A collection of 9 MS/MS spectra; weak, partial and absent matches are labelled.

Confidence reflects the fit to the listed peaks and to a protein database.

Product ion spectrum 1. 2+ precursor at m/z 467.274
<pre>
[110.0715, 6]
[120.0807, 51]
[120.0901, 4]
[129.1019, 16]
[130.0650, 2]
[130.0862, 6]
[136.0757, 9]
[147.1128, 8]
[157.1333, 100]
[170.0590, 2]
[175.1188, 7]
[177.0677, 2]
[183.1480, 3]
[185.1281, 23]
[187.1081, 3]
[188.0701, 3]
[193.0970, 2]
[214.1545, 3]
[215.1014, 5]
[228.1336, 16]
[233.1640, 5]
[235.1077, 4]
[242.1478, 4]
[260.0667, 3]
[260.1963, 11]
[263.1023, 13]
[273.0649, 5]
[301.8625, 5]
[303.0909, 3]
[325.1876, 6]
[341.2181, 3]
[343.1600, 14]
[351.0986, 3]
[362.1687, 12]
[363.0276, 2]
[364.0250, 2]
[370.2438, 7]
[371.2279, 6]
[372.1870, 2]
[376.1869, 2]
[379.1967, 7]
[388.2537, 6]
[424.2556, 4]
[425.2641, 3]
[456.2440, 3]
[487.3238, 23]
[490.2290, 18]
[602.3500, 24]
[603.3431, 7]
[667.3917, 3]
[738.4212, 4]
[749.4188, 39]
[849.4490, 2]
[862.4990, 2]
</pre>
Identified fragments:
147.1128 → y(1)+ +K
260.1963 → y(2)+ +I
388.2537 → y(3)+ +Q
487.3238 → y(4)+ +V
602.3500 → y(5)+ +D
749.4188 → y(6)+ +F
862.4990 → y(7)+ +L
185.1281 → b(2)+ +AL
129.1019 → y(1)-H2O+
130.0862 → y(1)-NH3+
370.2438 → y(3)-H2O+
371.2279 → y(3)-NH3+
157.1333 → a(2)+
187.1081 → DV-CO internal
214.1545 → QI-CO internal
215.1014 → DV internal
228.1336 → VQ internal
235.1077 → FD-CO internal
242.1478 → QI internal
263.1023 → FD internal
341.2181 → VQI internal
343.1600 → DVQ internal
362.1687 → FDV internal
376.1869 → LFD internal
456.2440 → DVQI internal
490.2290 → FDVQ internal
120.0807 → F immonium
What it could be:
  ALFDVQIK (50%)
  AIFDVQIK (50%)
These differ only by I and L, which have the same mass.

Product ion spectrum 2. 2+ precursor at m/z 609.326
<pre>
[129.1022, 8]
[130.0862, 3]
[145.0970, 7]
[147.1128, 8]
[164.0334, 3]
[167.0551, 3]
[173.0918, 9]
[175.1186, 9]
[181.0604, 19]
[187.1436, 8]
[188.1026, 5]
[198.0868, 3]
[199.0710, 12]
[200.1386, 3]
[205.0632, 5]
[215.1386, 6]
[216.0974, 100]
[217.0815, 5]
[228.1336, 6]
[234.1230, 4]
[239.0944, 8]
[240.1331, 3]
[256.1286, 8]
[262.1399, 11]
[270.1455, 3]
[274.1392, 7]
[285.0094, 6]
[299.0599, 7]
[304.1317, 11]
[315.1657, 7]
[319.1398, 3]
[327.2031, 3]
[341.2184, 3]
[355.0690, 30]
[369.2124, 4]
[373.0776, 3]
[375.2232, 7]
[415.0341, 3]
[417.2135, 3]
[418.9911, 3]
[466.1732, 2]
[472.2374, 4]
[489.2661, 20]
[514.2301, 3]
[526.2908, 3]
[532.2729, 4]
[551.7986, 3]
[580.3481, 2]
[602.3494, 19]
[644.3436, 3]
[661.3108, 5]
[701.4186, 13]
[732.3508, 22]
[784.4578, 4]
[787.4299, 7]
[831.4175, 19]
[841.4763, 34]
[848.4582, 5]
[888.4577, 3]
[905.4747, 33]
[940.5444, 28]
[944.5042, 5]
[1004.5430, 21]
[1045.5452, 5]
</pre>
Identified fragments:
175.1186 → y(1)+ +R
532.2729 → y(4)+ +ELD
661.3108 → y(5)+ +E
732.3508 → y(6)+ +A
831.4175 → y(7)+ +V
944.5042 → y(8)+ +L
1045.5452 → y(9)+ +T
173.0918 → b(2)+ +TA
274.1392 → b(3)+ +T
256.1286 → b(3)-H2O+
369.2124 → b(4)-H2O+
145.0970 → a(2)+
What it could be:
  TATLVAEELDR (99%)

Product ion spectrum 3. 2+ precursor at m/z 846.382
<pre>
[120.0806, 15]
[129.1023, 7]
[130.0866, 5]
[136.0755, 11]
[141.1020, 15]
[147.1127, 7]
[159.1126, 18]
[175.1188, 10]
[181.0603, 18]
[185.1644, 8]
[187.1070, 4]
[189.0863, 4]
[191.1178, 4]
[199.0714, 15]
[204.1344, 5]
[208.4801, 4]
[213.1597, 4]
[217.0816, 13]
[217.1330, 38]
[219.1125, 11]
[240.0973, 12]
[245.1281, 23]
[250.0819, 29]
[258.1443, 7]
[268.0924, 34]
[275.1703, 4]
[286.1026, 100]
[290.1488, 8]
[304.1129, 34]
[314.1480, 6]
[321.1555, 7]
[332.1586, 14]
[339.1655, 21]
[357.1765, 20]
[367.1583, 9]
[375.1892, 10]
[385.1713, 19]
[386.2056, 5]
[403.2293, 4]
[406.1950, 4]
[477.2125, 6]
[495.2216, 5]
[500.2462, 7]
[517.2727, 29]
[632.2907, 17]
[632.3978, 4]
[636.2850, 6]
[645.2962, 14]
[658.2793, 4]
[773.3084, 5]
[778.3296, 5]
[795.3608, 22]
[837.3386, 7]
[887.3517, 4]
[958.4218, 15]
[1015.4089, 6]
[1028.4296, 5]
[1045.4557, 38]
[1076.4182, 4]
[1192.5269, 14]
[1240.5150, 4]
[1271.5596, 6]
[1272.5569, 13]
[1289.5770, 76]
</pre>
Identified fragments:
147.1127 → y(1)+ +K
275.1703 → y(2)+ +Q
403.2293 → y(3)+ +Q
517.2727 → y(4)+ +N
632.2907 → y(5)+ +D
795.3608 → y(6)+ +Y
958.4218 → y(7)+ +Y
1045.4557 → y(8)+ +S
1192.5269 → y(9)+ +F
1289.5770 → y(10)+ +P
645.2962 → y(10)++
217.0816 → b(2)+ +ES
304.1129 → b(3)+ +S
129.1023 → y(1)-H2O+
130.0866 → y(1)-NH3+
258.1443 → y(2)-NH3+
386.2056 → y(3)-NH3+
500.2462 → y(4)-NH3+
778.3296 → y(6)-NH3+
1028.4296 → y(8)-NH3+
1271.5596 → y(10)-H2O+
1272.5569 → y(10)-NH3+
636.2850 → y(10)-H2O++
199.0714 → b(2)-H2O+
286.1026 → b(3)-H2O+
385.1713 → b(4)-H2O+
189.0863 → a(2)+
159.1126 → SV-CO internal
187.1070 → SV internal
217.1330 → PF-CO internal
245.1281 → PF internal
314.1480 → PFS-H2O internal
332.1586 → PFS internal
495.2216 → PFSY internal
773.3084 → PFSYYD internal
120.0806 → F immonium
136.0755 → Y immonium
What it could be:
  ESSVPFSYYDNQQK (99%)

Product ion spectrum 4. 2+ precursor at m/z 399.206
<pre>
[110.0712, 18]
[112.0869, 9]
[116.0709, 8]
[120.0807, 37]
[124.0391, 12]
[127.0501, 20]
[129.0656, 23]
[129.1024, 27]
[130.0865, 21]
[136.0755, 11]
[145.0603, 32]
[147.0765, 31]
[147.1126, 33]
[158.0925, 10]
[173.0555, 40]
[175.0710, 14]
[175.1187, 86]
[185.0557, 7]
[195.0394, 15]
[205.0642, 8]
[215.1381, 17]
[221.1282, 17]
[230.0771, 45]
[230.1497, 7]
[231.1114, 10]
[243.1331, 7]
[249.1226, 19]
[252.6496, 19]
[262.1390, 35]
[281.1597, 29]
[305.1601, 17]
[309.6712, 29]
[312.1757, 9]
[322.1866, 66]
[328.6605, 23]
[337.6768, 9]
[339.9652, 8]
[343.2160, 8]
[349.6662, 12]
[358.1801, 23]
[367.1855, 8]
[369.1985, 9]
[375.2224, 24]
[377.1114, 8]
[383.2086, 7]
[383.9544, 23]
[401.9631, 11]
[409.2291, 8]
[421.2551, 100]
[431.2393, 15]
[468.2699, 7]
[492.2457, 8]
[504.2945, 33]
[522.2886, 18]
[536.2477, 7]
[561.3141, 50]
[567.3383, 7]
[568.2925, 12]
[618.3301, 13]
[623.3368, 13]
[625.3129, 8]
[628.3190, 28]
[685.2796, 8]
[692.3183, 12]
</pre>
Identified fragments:
147.1126 → y(1)+ +K
262.1390 → y(2)+ +D
375.2224 → y(3)+ +I
522.2886 → y(4)+ +F
623.3368 → y(5)+ +T
312.1757 → y(5)++
175.0710 → b(2)+ +SS
129.1024 → y(1)-H2O+
130.0865 → y(1)-NH3+
147.0765 → a(2)+
120.0807 → F immonium
What it could be:
  SSTFIDK (95%)

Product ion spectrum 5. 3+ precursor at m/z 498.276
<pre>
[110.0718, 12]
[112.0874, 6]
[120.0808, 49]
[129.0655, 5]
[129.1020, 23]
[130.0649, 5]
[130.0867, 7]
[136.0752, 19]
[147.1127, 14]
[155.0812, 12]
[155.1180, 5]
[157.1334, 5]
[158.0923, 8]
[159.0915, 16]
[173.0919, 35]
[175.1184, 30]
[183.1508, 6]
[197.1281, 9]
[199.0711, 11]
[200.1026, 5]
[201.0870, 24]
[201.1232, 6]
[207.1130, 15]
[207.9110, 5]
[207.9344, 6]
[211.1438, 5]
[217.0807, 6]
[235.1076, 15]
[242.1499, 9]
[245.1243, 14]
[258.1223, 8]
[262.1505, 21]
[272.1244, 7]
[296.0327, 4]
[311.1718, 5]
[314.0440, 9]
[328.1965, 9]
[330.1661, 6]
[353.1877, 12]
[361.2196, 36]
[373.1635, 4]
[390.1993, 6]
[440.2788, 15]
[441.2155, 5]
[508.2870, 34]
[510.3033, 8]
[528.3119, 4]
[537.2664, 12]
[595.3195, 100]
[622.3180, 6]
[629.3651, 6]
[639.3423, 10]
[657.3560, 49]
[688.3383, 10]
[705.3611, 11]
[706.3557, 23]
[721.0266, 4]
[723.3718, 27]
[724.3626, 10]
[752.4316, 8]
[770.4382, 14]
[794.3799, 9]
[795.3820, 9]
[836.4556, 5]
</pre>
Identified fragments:
175.1184 → y(1)+ +R
262.1505 → y(2)+ +S
361.2196 → y(3)+ +V
508.2870 → y(4)+ +F
595.3195 → y(5)+ +S
723.3718 → y(6)+ +Q
836.4556 → y(7)+ +L
328.1965 → b(3)+ +KAQ
528.3119 → b(5)+ +IS
657.3560 → b(6)+ +E
770.4382 → b(7)+ +L
158.0923 → y(1)-NH3+
245.1243 → y(2)-NH3+
705.3611 → y(6)-H2O+
706.3557 → y(6)-NH3+
353.1877 → y(6)-H2O++
311.1718 → b(3)-NH3+
510.3033 → b(5)-H2O+
639.3423 → b(6)-H2O+
752.4316 → b(7)-H2O+
199.0711 → SE-H2O internal
200.1026 → AQ internal
201.1232 → IS internal
207.1130 → SF-CO internal
217.0807 → SE internal
235.1076 → SF internal
242.1499 → QI internal
330.1661 → ISE internal
112.0874 → R-NH3 immonium
120.0808 → F immonium
What it could be:
  KAQISELQSFVSR (99%)

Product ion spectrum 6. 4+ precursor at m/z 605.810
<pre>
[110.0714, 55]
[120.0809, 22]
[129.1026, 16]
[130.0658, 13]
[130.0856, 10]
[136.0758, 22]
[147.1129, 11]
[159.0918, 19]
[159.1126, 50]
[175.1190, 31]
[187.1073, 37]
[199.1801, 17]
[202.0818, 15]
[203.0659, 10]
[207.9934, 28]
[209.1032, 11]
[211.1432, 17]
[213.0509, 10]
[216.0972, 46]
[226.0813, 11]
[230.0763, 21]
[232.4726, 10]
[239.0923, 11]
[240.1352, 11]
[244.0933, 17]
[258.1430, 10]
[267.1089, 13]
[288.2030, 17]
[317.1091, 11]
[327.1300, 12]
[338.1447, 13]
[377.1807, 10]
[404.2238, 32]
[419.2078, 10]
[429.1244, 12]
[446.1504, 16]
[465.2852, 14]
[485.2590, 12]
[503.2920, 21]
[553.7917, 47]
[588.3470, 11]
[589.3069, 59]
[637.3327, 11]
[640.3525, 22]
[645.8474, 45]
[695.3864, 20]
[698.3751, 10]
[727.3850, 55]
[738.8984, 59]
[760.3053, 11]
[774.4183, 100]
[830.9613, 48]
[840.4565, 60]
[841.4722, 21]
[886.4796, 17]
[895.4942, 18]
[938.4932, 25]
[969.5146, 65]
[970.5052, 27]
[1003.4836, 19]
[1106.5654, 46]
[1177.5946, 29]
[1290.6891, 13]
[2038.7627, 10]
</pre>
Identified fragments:
175.1190 → y(1)+ +R
404.2238 → y(3)+ +TQ
503.2920 → y(4)+ +V
640.3525 → y(5)+ +H
727.3850 → y(6)+ +S
840.4565 → y(7)+ +I
969.5146 → y(8)+ +E
485.2590 → y(8)++
1106.5654 → y(9)+ +H
553.7917 → y(9)++
1177.5946 → y(10)+ +A
589.3069 → y(10)++
1290.6891 → y(11)+ +L
645.8474 → y(11)++
695.3864 → y(12)++ +V
738.8984 → y(13)++ +S
774.4183 → y(14)++ +A
830.9613 → y(15)++ +L
938.4932 → y(17)++ +SQ
187.1073 → b(2)+ +VS
760.3053 → b(7)+
637.3327 → y(11)-NH3++
886.4796 → y(16)-NH3++
159.1126 → a(2)+
202.0818 → DN-CO internal
203.0659 → SD internal
209.1032 → AH internal
216.0972 → SQ internal
226.0813 → NE-H2O internal
230.0763 → DN internal
240.1352 → ASV-H2O internal
244.0933 → NE internal
258.1430 → ASV internal
267.1089 → HE internal
317.1091 → SDN internal
338.1447 → AHE internal
446.1504 → SDNE internal
110.0714 → H immonium
What it could be:
  VSDNESQLASVLAHEISHVTQR (99%)

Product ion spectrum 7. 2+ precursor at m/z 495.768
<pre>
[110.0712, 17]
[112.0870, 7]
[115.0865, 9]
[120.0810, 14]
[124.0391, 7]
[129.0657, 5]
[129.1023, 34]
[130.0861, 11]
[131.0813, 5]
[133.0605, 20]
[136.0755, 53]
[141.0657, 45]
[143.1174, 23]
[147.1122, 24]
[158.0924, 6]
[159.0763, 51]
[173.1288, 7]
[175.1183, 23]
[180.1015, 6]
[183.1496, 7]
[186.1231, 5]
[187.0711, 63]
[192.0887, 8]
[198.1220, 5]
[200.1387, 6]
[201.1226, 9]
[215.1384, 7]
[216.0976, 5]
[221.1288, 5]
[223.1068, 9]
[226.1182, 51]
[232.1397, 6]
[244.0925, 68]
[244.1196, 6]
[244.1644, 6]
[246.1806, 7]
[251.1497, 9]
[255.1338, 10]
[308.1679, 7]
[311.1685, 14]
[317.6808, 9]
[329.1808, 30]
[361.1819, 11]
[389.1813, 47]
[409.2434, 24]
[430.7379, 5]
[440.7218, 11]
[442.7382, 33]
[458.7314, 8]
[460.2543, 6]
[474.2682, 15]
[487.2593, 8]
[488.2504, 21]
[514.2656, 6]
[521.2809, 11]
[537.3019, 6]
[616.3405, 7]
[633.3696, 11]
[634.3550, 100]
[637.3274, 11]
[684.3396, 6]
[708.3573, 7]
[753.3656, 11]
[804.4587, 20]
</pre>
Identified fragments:
147.1122 → y(1)+ +K
246.1806 → y(2)+ +V
409.2434 → y(3)+ +Y
537.3019 → y(4)+ +Q
634.3550 → y(5)+ +P
317.6808 → y(5)++
804.4587 → y(7)+ +GL
187.0711 → b(2)+ +GE
244.0925 → b(3)+ +G
129.1023 → y(1)-H2O+
130.0861 → y(1)-NH3+
159.0763 → a(2)+
216.0976 → a(3)+
198.1220 → PQ-CO internal
226.1182 → PQ internal
389.1813 → PQY internal
488.2504 → PQYV internal
136.0755 → Y immonium
What it could be:
  GEGLPQYVK (99%)

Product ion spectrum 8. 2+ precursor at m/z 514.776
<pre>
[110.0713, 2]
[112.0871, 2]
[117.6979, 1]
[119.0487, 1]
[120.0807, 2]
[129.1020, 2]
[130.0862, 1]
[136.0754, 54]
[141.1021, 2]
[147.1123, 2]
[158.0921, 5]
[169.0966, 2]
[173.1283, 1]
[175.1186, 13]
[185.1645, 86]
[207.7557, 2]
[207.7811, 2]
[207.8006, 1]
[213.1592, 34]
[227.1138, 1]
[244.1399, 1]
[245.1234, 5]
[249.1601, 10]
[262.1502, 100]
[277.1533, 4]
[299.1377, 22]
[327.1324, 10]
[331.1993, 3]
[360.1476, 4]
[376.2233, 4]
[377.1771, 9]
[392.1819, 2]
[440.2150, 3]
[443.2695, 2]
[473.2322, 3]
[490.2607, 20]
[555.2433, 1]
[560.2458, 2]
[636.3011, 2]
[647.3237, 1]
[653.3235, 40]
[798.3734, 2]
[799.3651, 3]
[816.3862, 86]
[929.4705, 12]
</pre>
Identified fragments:
175.1186 → y(1)+ +R
262.1502 → y(2)+ +S
377.1771 → y(3)+ +D
490.2607 → y(4)+ +I
653.3235 → y(5)+ +Y
816.3862 → y(6)+ +Y
929.4705 → y(7)+ +L
213.1592 → b(2)+ +VL
376.2233 → b(3)+ +Y
158.0921 → y(1)-NH3+
244.1399 → y(2)-H2O+
245.1234 → y(2)-NH3+
360.1476 → y(3)-NH3+
473.2322 → y(4)-NH3+
636.3011 → y(5)-NH3+
798.3734 → y(6)-H2O+
799.3651 → y(6)-NH3+
185.1645 → a(2)+
249.1601 → LY-CO internal
277.1533 → LY internal
299.1377 → YY-CO internal
327.1324 → YY internal
392.1819 → YID internal
440.2150 → LYY internal
555.2433 → YYID internal
112.0871 → R-NH3 immonium
136.0754 → Y immonium
What it could be:
  VLYYIDSR (99%)

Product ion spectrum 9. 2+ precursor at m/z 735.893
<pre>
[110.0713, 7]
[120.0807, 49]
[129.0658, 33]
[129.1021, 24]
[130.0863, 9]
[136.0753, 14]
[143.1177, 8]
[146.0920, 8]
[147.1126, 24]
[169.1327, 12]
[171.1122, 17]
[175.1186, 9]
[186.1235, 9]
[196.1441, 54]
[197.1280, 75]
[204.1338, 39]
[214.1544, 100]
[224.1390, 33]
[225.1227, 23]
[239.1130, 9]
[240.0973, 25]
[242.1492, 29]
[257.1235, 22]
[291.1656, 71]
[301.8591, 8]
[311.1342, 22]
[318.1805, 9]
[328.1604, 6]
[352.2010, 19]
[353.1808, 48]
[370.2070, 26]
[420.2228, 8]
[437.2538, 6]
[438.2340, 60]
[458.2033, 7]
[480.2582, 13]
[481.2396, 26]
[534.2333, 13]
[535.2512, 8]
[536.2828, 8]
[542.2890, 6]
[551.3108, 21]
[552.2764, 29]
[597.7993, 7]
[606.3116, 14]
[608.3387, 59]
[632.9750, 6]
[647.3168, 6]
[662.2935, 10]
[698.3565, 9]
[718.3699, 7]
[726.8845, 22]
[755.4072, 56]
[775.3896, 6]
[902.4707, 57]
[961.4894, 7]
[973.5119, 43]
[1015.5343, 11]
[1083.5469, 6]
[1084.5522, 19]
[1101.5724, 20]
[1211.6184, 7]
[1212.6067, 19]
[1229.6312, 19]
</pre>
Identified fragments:
147.1126 → y(1)+ +K
204.1338 → y(2)+ +G
291.1656 → y(3)+ +S
438.2340 → y(4)+ +F
608.3387 → y(6)+ +GL
755.4072 → y(7)+ +F
902.4707 → y(8)+ +F
973.5119 → y(9)+ +A
1101.5724 → y(10)+ +Q
1229.6312 → y(11)+ +Q
242.1492 → b(2)+ +QI
370.2070 → b(3)+ +Q
129.1021 → y(1)-H2O+
130.0863 → y(1)-NH3+
186.1235 → y(2)-H2O+
420.2228 → y(4)-H2O+
1084.5522 → y(10)-NH3+
542.2890 → y(10)-H2O++
1211.6184 → y(11)-H2O+
1212.6067 → y(11)-NH3+
606.3116 → y(11)-H2O++
224.1390 → b(2)-H2O+
225.1227 → b(2)-NH3+
352.2010 → b(3)-H2O+
353.1808 → b(3)-NH3+
480.2582 → b(4)-H2O+
481.2396 → b(4)-NH3+
552.2764 → b(5)-NH3+
698.3565 → b(6)-H2O+
1015.5343 → b(9)-H2O+
214.1544 → a(2)+
726.8845 → precursor-H2O++
143.1177 → GL-CO internal
171.1122 → GL internal
257.1235 → QQ internal
318.1805 → FGL internal
328.1604 → QQA internal
120.0807 → F immonium
What it could be:
  QIQQAFFGLFSGK (99%)

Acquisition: Proteolytic enzyme: trypsin. Acquired on Q Exactive with HCD.